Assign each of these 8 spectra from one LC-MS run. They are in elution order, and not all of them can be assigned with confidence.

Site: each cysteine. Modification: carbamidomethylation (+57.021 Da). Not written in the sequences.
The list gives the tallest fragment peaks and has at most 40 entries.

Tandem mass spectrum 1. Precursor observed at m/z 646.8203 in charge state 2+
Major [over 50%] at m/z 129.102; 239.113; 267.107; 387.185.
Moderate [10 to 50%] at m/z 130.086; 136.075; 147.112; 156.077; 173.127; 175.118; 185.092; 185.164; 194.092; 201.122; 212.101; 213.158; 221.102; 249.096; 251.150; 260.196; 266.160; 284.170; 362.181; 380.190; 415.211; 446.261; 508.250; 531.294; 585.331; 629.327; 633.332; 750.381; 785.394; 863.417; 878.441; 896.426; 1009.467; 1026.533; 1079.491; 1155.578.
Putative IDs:
* HELQLEQMHK	secure
Intensity explained: 52% | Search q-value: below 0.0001 | Organism: Mus musculus | Measured neutral mass: 1291.626 Da
Fragment annotation:
267.107: b2
129.102: y1-H2O
239.113: a2
147.112: y1
1026.533: y8
362.181: b3-H2O
284.170: y2
249.096: b2-H2O
266.160: y2-H2O
1155.578: y9
130.086: y1-NH3
878.441: b7
380.190: b3
1009.467: b8
508.250: b4
415.211: y3
750.381: b6
785.394: y6
896.426: y7-NH3

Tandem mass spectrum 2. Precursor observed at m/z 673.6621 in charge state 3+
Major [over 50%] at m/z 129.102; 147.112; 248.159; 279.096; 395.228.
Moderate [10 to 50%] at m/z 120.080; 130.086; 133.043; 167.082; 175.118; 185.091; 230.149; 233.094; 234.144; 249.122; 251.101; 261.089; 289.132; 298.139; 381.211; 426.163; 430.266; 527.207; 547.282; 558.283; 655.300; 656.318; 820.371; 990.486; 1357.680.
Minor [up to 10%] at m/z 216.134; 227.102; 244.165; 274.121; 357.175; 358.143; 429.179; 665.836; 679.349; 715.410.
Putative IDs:
* EMLCKPGVSSDGAEKPSVK	uncertain
Measured neutral mass: 2017.964 Da
Fragment annotation:
129.102: y1-H2O
147.112: y1
233.094: a2
130.086: y1-NH3
430.266: y4
261.089: b2
133.043: Imm-C(cam)
1357.680: y14
679.349: y14(2+)
Another precursor seems to contribute: MPEAVGTDPSTSR (2+, m/z 674.31): y1 175.118, b3 358.143, b4 429.179, y5 547.282, y8 820.371, y10 990.486

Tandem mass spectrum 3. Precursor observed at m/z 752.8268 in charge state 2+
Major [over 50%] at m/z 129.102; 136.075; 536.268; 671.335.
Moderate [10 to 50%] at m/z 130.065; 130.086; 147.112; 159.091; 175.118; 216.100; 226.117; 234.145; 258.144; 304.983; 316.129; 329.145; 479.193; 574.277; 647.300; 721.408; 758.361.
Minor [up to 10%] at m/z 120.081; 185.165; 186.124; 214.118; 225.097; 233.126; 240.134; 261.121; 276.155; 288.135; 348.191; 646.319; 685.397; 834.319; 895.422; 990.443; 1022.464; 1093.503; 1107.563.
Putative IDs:
* WEYMHSPPENSK	secure
Intensity explained: 56% | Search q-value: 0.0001 | Organism: Mus musculus | Measured neutral mass: 1503.639 Da
Fragment annotation:
129.102: y1-H2O
671.335: y6
136.075: Imm-Y
147.112: y1
316.129: b2
130.086: y1-NH3
159.091: Imm-W
758.361: y7
479.193: b3
574.277: y5
234.145: y2
895.422: y8
225.097: internal-HS
834.319: b6
288.135: a2
348.191: y3

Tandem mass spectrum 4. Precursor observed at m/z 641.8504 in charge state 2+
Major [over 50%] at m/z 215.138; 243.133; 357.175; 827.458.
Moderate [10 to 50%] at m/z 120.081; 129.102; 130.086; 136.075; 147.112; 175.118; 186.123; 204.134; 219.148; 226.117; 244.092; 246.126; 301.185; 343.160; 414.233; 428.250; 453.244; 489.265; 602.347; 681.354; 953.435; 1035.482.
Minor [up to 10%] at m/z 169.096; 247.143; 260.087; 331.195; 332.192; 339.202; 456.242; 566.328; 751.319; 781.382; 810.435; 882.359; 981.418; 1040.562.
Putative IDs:
* LENVPQLNLDK	secure
Intensity explained: 63% | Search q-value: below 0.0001 | Organism: Mus musculus | Measured neutral mass: 1281.686 Da
Fragment annotation:
827.458: y7
357.175: b3
243.133: b2
215.138: a2
129.102: y1-H2O
226.117: internal-PQ
147.112: y1
244.092: internal-EN
130.086: y1-NH3
602.347: y5
681.354: b6
489.265: y4
453.244: internal-PQLN
414.233: y7(2+)
428.250: a4
343.160: internal-ENV
566.328: internal-PQLNL
339.202: internal-PQL
1040.562: y9
810.435: y7-NH3
456.242: b4

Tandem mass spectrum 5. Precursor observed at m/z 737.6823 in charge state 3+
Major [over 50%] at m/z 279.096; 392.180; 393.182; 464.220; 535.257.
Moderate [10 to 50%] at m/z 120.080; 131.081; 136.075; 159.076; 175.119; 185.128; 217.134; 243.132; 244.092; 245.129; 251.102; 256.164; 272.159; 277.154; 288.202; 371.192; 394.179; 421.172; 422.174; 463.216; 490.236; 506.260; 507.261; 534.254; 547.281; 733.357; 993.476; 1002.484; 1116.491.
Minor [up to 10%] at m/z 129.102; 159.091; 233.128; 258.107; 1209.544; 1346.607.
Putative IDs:
* SALLDDHLHSEPYWSGDLR	secure
Intensity explained: 23% | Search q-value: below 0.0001 | Measured neutral mass: 2210.025 Da
Fragment annotation:
288.202: y2
993.476: y8
131.081: a2
272.159: b3
159.076: b2
136.075: Imm-Y
733.357: y6
547.281: y5
175.119: y1
1002.484: b9
1209.544: y10
1346.607: y11
159.091: Imm-W

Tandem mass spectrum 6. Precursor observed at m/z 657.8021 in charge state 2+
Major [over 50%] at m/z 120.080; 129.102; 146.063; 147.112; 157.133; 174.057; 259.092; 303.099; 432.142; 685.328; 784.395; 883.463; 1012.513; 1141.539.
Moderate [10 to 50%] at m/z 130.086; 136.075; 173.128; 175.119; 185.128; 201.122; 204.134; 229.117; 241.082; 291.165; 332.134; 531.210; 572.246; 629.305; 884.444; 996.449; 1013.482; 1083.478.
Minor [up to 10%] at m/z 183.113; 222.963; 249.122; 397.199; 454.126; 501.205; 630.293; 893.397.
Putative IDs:
* [+42.0106]-MEEKLTCSFK	probable
Intensity explained: 55% | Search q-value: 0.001 | Organism: Mus musculus | Measured neutral mass: 1313.590 Da
Fragment annotation:
174.057: b1
259.092: internal-EE
146.063: a1
303.099: b2
432.142: b3
120.080: Imm-F
129.102: y1-H2O
883.463: y7
1141.539: y9
147.112: y1
1012.513: y8
130.086: y1-NH3
241.082: internal-EE-H2O

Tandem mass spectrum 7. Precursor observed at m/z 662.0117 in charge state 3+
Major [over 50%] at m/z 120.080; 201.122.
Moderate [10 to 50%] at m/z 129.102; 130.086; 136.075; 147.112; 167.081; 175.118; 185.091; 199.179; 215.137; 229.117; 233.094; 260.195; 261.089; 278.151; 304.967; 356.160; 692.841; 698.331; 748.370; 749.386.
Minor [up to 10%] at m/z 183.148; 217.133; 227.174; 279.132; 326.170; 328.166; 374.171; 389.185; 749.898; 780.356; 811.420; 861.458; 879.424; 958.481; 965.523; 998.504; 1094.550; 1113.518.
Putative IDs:
* EMLLLTGLDHITEEELK	secure
Intensity explained: 39% | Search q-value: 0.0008 | Organism: Mus musculus | Measured neutral mass: 1983.013 Da
Fragment annotation:
233.094: a2
129.102: y1-H2O
261.089: b2
147.112: y1
260.195: y2
130.086: y1-NH3
356.160: b3-H2O
692.841: y12(2+)
749.386: y13(2+)
748.370: y6
374.171: b3
861.458: y7
1113.518: y9
998.504: y8

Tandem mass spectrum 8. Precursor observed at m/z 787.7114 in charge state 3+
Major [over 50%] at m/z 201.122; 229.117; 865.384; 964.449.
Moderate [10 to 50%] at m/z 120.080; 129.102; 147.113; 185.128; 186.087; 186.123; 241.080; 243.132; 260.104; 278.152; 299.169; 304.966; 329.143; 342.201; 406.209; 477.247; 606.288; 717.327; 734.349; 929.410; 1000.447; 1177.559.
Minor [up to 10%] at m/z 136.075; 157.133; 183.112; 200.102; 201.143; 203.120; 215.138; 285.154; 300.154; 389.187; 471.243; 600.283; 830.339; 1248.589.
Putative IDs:
* DLLEEDDVALANVVMQEAQMK	secure
Intensity explained: 88% | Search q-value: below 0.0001 | Organism: Mus musculus | Measured neutral mass: 2360.112 Da
Fragment annotation:
201.122: a2
229.117: b2
865.384: y7
964.449: y8
734.349: y6
606.288: y5
342.201: b3
1000.447: b9
243.132: internal-LE
186.087: internal-AN
278.152: y2
477.247: y4
1177.559: y10
329.143: internal-QEA
129.102: y1-H2O
929.410: b8
185.128: internal-AL
260.104: internal-MQ
717.327: y6-NH3
299.169: internal-LAN
406.209: y3
147.113: y1
389.187: y3-NH3
215.138: internal-LE-CO
1248.589: y11
200.102: internal-AQ
157.133: internal-AL-CO
830.339: b7
600.283: b5
285.154: internal-ANV
471.243: b4

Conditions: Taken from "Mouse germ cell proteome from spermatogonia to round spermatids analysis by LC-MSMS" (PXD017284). The sample was prepared from Mus musculus. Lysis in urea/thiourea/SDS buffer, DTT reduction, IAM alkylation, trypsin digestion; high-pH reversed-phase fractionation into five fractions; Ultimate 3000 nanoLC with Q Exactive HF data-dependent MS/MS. Sample conditions: material: male germ cells; fraction: fraction 1. Digestion protease: trypsin. The instrument in this experiment was Q Exactive HF; ions were fragmented by HCD.